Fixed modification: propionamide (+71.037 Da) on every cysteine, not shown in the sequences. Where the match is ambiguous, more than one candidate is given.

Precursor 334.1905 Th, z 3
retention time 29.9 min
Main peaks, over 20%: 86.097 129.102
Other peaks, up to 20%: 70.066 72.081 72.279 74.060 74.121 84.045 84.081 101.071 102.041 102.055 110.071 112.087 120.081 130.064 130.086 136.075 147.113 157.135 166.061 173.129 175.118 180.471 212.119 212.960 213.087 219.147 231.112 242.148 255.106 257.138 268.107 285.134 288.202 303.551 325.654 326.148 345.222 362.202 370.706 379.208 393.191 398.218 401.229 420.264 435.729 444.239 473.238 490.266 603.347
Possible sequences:
- LFHLQSQK 99%
Chemical formula: C46H73N13O12 | Theoretical neutral mass: 999.5502 Da | Error: -0.5 ppm | Backbone bonds with an ion: 6 of 7 | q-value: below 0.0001 | Order not shown by the fragments: S6-Q7
What each peak is: 147.11 = y1; 74.06 = y1(2+); 362.20 = y3; 490.27 = y4; 603.35 = y5; 370.71 = y6(2+); 444.24 = y7(2+); 398.22 = b3; 129.10 = y1-18; 130.09 = y1-17; 473.24 = y4-17; 435.73 = y7-17(2+); 242.15 = int(LQ); 257.14 = int(FH-28); 285.13 = int(FH); 379.21 = int(HLQ); 84.05 = Imm-Q-17; 84.08 = Imm-K-17; 86.10 = Imm-L/I; 101.07 = Imm-Q; 110.07 = Imm-H; 120.08 = Imm-F

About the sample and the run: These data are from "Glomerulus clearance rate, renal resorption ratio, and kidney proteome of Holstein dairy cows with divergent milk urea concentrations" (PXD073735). The sample was sourced from Bos taurus. The sample: strain: German Holstein; material: kidney cortex and medulla; medium: total mixed ration, 15% crude protein. The protein sample was treated with trypsin for digestion. Spectra from Q Exactive HF.